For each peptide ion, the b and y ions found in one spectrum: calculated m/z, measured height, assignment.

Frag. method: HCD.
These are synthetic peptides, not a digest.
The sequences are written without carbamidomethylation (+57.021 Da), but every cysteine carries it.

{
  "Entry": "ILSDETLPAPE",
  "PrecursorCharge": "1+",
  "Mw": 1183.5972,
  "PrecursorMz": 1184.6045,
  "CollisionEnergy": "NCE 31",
  "peaks": [[227.1754, 7, "b2"], [245.1132, 100, "y2"], [314.2074, 3, "b3"], [316.1503, 9, "y3"], [413.2031, 37, "y4"], [429.2344, 5, "b4"], [526.2871, 10, "y5"], [558.2770, 4, "b5"], [659.3246, 27, "b6"], [756.3774, 1, "y7"], [772.4087, 6, "b7"], [869.4615, 1, "b8"], [940.4986, 2, "b9"]]
}

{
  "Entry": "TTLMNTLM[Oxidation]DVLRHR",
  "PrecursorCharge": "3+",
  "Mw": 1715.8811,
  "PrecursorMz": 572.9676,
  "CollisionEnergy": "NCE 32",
  "peaks": [[175.1190, 17, "y1"], [203.1026, 39, "b2"], [312.1779, 5, "y2"], [316.1867, 8, "b3"], [340.7194, 11, "y5 2+"], [398.2328, 2, "y6 2+"], [471.7505, 2, "y7 2+"], [528.2925, 10, "y8 2+"], [578.8164, 15, "y9 2+"], [635.8379, 77, "y10 2+"], [680.4315, 8, "y5"], [701.3581, 100, "y11 2+"], [757.9001, 91, "y12 2+"], [795.4584, 2, "y6"], [808.4240, 10, "y13 2+"]]
}

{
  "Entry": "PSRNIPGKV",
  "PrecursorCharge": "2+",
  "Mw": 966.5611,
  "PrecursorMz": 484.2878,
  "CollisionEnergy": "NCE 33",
  "peaks": [[118.0863, 5, "y1"], [246.1812, 16, "y2"], [284.6637, 11, "b5 2+"], [303.2027, 5, "y3"], [333.1901, 13, "b6 2+"], [341.1932, 7, "b3"], [361.7008, 4, "b7 2+"], [400.2554, 28, "y4"], [425.7483, 39, "b8 2+"], [455.2361, 22, "b4"], [568.3202, 100, "b5"], [722.3944, 78, "b7"], [850.4894, 12, "b8"], [870.5156, 11, "y8"]]
}

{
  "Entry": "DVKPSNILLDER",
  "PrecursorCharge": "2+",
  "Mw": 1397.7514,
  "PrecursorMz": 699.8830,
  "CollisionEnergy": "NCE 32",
  "peaks": [[175.1190, 6, "y1"], [215.1026, 2, "b2"], [304.1616, 34, "y2"], [343.1976, 1, "b3"], [419.1885, 3, "y3"], [440.2504, 2, "b4"], [528.7878, 9, "y9 2+"], [532.2725, 4, "y4"], [592.8353, 24, "y10 2+"], [642.3695, 3, "y11 2+"], [645.3566, 10, "y5"], [754.4094, 1, "b7"], [758.4407, 4, "y6"], [872.4836, 4, "y7"], [959.5156, 8, "y8"], [1056.5684, 100, "y9"], [1095.6045, 2, "b10"], [1184.6633, 2, "y10"]]
}

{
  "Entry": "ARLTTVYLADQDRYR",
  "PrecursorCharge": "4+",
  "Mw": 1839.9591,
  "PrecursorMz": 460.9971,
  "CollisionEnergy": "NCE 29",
  "peaks": [[175.1190, 4, "y1"], [228.1455, 2, "b2"], [247.6453, 7, "y3 2+"], [338.1823, 2, "y2"], [369.1881, 24, "y5 2+"], [400.5316, 2, "y9 3+"], [426.7016, 9, "y6 2+"], [442.2773, 3, "b4"], [462.2201, 73, "y7 2+"], [494.2834, 5, "y3"], [518.7621, 75, "y8 2+"], [543.3250, 34, "b5"], [600.2938, 100, "y9 2+"], [642.3933, 27, "b6"], [649.8280, 6, "y10 2+"], [805.4567, 7, "b7"]]
}

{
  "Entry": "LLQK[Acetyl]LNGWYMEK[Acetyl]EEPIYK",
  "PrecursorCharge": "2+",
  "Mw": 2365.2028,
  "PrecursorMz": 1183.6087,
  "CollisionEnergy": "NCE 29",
  "peaks": [[227.1754, 22, "b2"], [310.1761, 33, "y2"], [355.2340, 35, "b3"], [520.3130, 100, "y4"], [525.3395, 51, "b4"], [638.4236, 12, "b5"], [649.3555, 22, "y5"], [778.3981, 14, "y6"], [948.5037, 27, "y7"], [1077.5463, 26, "y8"], [1208.5868, 13, "y9"], [1371.6500, 33, "y10"], [1614.7509, 11, "y12"], [1728.7938, 9, "y13"]]
}

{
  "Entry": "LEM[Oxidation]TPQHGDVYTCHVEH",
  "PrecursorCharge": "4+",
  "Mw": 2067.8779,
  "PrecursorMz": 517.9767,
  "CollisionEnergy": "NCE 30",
  "peaks": [[156.0768, 85, "y1"], [243.1339, 100, "b2"], [261.1270, 13, "y4 2+"], [285.1194, 23, "y2"], [341.1423, 17, "y5 2+"], [384.1878, 26, "y3"], [390.1693, 13, "b3"], [391.6661, 30, "y6 2+"], [451.8595, 21, "y11 3+"], [473.1978, 32, "y7 2+"], [491.2170, 7, "b4"], [494.5457, 5, "y12 3+"], [521.2466, 45, "y4"], [522.7320, 34, "y8 2+"], [526.8967, 87, "y13 3+"], [560.5792, 49, "y14 3+"], [580.2455, 5, "y9 2+"], [588.2698, 29, "b5"], [608.7562, 28, "y10 2+"], [609.5910, 78, "y15 3+"], [652.6052, 35, "y16 3+"], [677.2856, 74, "y11 2+"], [681.2773, 38, "y5"], [741.3149, 6, "y12 2+"], [782.3250, 48, "y6"], [789.8413, 95, "y13 2+"], [945.3883, 26, "y7"], [1044.4568, 5, "y8"], [1216.5051, 7, "y10"]]
}

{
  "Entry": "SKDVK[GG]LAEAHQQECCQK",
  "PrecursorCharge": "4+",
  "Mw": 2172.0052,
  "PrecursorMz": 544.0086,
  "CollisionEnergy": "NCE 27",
  "peaks": [[147.1128, 2, "y1"], [216.1343, 8, "b2"], [331.1612, 7, "b3"], [336.6874, 16, "b5 2+"], [393.2294, 9, "b6 2+"], [428.7480, 5, "b7 2+"], [430.2296, 18, "b4"], [435.2020, 2, "y3"], [463.5276, 2, "y11 3+"], [490.6999, 2, "y7 2+"], [501.2223, 2, "y12 3+"], [559.2293, 9, "y8 2+"], [581.9349, 13, "y13 3+"], [594.7479, 19, "y9 2+"], [595.2327, 15, "y4"], [597.3173, 1, "b10 2+"], [614.9577, 2, "y14 3+"], [653.3000, 4, "y15 3+"], [659.2692, 48, "y10 2+"], [672.3675, 16, "b5"], [694.7877, 100, "y11 2+"], [695.9984, 3, "y16 3+"], [724.2753, 4, "y5"], [751.3298, 62, "y12 2+"], [785.4516, 5, "b6"], [789.8972, 1, "b13 2+"], [852.3339, 5, "y6"], [856.4887, 1, "b7"], [872.3987, 2, "y13 2+"], [980.3925, 6, "y7"]]
}

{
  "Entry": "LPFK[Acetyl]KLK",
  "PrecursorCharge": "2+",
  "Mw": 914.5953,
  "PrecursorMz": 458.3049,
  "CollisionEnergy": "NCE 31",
  "peaks": [[147.1128, 6, "y1"], [211.1441, 4, "b2"], [260.1969, 3, "y2"], [353.2365, 4, "y5 2+"], [388.2918, 5, "y3"], [401.7629, 100, "y6 2+"], [528.3181, 1, "b4"], [558.3973, 10, "y4"], [656.4130, 8, "b5"], [705.4658, 26, "y5"], [769.4971, 1, "b6"], [802.5186, 27, "y6"]]
}